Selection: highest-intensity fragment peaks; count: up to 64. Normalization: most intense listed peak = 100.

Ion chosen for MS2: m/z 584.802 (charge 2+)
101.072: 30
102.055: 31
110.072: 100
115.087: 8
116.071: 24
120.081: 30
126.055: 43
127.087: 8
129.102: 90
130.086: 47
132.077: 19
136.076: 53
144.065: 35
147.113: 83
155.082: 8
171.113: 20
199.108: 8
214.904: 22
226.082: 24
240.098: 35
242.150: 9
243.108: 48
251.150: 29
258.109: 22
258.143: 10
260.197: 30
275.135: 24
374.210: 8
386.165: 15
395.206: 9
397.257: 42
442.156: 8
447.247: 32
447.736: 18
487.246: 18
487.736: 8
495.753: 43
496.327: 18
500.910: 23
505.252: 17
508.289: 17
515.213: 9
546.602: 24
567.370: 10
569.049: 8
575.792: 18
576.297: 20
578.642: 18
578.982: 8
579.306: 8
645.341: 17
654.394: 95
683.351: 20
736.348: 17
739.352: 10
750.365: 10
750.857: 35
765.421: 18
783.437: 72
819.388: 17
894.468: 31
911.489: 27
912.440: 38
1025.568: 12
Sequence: [+42.0106]-TNQESAVHLK [99%]
Modified residues: acetylation on the N-terminus
Chemical formula: C49H81N15O18
Calculated mass: 1167.5884 Da
Bond coverage: 8 of 9
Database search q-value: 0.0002
Protein's organism: Mus musculus
Measured neutral mass: 1167.589 Da
Residues whose order the peaks leave open: S5-A6
Fragment ions:
101.072: 30 Q immonium
102.055: 31 E immonium
110.072: 100 H immonium
115.087: 8 none
116.071: 24 a1
120.081: 30 none
126.055: 43 none
127.087: 8 none
129.102: 90 y1-H2O
130.086: 47 y1-NH3
132.077: 19 none
136.076: 53 none
144.065: 35 b1
147.113: 83 y1
155.082: 8 none
171.113: 20 AV internal
199.108: 8 none
214.904: 22 none
226.082: 24 none
240.098: 35 b2-H2O
242.150: 9 none
243.108: 48 NQ internal
251.150: 29 HL internal
258.109: 22 b2
258.143: 10 SAV internal
260.197: 30 y2
275.135: 24 none
374.210: 8 none
386.165: 15 b3
395.206: 9 SAVH internal
397.257: 42 y3
442.156: 8 none
447.247: 32 y8-H2O^2+
447.736: 18 y8-NH3^2+
487.246: 18 none
487.736: 8 none
495.753: 43 none
496.327: 18 y4
500.910: 23 none
505.252: 17 none
508.289: 17 none
515.213: 9 b4
546.602: 24 none
567.370: 10 none
569.049: 8 none
575.792: 18 prec-H2O^2+
576.297: 20 prec-H2O^2+ iso1
578.642: 18 none
578.982: 8 none
579.306: 8 none
645.341: 17 none
654.394: 95 y6
683.351: 20 none
736.348: 17 none
739.352: 10 none
750.365: 10 none
750.857: 35 none
765.421: 18 y7-H2O
783.437: 72 y7
819.388: 17 none
894.468: 31 y8-NH3
911.489: 27 y8
912.440: 38 none
1025.568: 12 none

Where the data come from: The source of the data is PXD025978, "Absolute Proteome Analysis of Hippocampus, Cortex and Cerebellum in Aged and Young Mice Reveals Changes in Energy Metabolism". The sample analysed here came from Mus musculus. Sample details: strain: C57BL/10J; extract: SDS lysate, MED FASP LysC and trypsin digest. Protein cleavage by trypsin. The peptide ions were fragmented by HCD; the mass spectrometer was Q Exactive HF.